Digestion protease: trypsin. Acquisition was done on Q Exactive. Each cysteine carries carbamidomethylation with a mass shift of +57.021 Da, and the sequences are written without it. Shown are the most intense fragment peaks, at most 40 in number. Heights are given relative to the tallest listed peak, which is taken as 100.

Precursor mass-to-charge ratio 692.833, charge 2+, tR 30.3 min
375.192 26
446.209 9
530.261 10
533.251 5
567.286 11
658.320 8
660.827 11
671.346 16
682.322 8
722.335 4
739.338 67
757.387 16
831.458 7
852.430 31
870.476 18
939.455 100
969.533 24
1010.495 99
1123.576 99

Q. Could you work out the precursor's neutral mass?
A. The calculation (m/z − 1.00728) × 2 returns 1383.651 Da.

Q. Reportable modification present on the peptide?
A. Yes; oxidation on M2.

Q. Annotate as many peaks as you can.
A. y(8)+ 939.455 | y(10)+ 1123.576 | y(9)+ 1010.495 | y(6)+ 739.338 | y(7)+ 852.430 | y(4)+ 567.286 | b(4)+ 446.209 | y(5)+ 682.322

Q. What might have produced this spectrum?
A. NM(+15.99)LASLGDQYTR - 0.99

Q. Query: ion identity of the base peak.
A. That's y(8)+ at m/z 939.455, in other words the last 8 residues (SLGDQYTR), charge 1+.

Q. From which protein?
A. Carboxyl-terminal-processing peptidase 1, chloroplastic (CTPA1, F4KHG6), residues 171 to 182; number of other genes with the same peptide: 2.